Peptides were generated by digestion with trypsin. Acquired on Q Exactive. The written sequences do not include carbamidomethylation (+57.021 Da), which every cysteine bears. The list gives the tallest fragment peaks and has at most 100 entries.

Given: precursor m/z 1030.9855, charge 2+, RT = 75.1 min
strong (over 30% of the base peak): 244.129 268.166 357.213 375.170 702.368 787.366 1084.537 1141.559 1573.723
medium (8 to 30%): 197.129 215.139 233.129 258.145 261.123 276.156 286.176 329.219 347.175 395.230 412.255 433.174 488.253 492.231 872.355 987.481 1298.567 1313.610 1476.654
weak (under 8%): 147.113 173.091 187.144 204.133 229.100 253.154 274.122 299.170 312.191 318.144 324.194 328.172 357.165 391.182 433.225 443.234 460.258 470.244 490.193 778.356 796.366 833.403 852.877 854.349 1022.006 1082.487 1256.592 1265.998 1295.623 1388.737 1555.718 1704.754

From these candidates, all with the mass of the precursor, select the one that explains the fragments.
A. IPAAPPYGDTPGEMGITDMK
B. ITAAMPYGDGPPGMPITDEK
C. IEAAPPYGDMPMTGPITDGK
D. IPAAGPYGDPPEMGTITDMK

Chosen: B (ITAAMPYGDGPPGMPITDEK). Matched b and y ions stand at 1 for A, 20 for B, 2 for C and 1 for D.

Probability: 99%
Matched peaks: y1 (147.113) | TA internal (173.091) | a2 (187.144) | b2-H2O (197.129) | b2 (215.139) | MP internal (229.100) | PY-CO internal (233.129) | TAA internal (244.129) | y2-H2O (258.145) | PY internal (261.123) | b3-H2O (268.166) | AAM internal (274.122) | y2 (276.156) | b3 (286.176) | PIT internal (312.191) | PYG internal (318.144) | a4 (329.219) | b4 (357.213) | TAAM internal (375.170) | y3 (391.182) | PYGD internal (433.174) | MPIT internal (443.234) | a5 (460.258) | b5-H2O (470.244) | b5 (488.253) | PYGDG internal (490.193) | y4 (492.231) | y6 (702.368) | y15-H2O++ (778.356) | y15++ (787.366) | y7 (833.403) | y16++ (852.877) | y9 (987.481) | y10 (1084.537) | y11 (1141.559) | y12 (1256.592) | y13 (1313.610) | y14 (1476.654) | y15-H2O (1555.718) | y15 (1573.723) | y16 (1704.754)